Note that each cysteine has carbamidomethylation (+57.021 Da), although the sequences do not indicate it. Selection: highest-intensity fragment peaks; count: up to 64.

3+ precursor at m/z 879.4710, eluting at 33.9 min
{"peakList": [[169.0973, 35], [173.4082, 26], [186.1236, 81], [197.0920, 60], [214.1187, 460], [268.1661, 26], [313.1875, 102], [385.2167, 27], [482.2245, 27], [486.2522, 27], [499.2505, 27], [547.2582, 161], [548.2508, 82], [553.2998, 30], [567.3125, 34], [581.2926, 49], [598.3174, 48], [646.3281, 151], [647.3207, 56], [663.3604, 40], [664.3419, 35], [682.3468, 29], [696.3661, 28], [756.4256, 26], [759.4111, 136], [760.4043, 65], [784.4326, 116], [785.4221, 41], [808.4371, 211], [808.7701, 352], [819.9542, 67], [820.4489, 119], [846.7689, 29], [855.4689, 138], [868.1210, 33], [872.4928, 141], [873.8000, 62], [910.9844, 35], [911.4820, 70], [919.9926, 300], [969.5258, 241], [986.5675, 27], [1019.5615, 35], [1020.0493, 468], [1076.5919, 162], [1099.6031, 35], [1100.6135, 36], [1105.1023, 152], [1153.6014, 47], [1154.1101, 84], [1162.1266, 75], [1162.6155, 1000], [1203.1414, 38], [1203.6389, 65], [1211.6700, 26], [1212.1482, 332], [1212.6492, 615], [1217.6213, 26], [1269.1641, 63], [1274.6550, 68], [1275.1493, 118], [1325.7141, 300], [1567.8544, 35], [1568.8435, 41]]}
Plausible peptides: {"VNVN[Deamidated]GLTVQ[Deamidated]AAGGKPENILLVGNNSR": "very strong, 99%"}
Precursor error: -0.7 ppm
Matched intensity: 86%
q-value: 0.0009
Protein match: Putative transcriptional regulator YvhJ (yvhJ, A0A0D8FXJ1)
Residues: 53-78
Protein's organism: Ferrimicrobium acidiphilum
Stretches of unproven order: G12-K14, P15-I18, G22-R26
Annotation: 186.1236 -> a2; 197.0920 -> b2-NH3; 214.1187 -> b2; 313.1875 -> b3; 547.2582 -> y5; 567.3125 -> PENIL internal; 581.2926 -> b6-NH3; 598.3174 -> b6; 646.3281 -> y6; 663.3604 -> y12²⁺; 682.3468 -> b7-NH3; 696.3661 -> b15-NH3²⁺; 759.4111 -> y7; 784.4326 -> y15²⁺; 808.4371 -> y24³⁺; 808.7701 -> y24³⁺ iso1; 819.9542 -> y16²⁺; 820.4489 -> y16²⁺ iso1; 855.4689 -> y17²⁺; 872.4928 -> y8; 873.8000 -> prec-NH3³⁺; 910.9844 -> y18-H2O²⁺; 911.4820 -> y18-NH3²⁺; 919.9926 -> y18²⁺; 969.5258 -> y19²⁺; 1020.0493 -> y20²⁺; 1076.5919 -> y21²⁺; 1105.1023 -> y22²⁺; 1153.6014 -> y23-H2O²⁺; 1154.1101 -> y23-NH3²⁺; 1162.6155 -> y23²⁺; 1203.1414 -> y24-H2O²⁺; 1203.6389 -> y24-NH3²⁺; 1212.1482 -> y24²⁺; 1212.6492 -> y24²⁺ iso1; 1269.1641 -> y25²⁺; 1325.7141 -> y12; 1567.8544 -> y15

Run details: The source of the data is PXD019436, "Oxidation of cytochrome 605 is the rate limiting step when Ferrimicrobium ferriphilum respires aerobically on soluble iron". organism=Ferrimicrobium acidiphilum DSM 19497. Recorded for this sample: strain: DSM 19497; material: cells. Proteins were digested with trypsin. Which instrument and fragmentation? Orbitrap Fusion and HCD.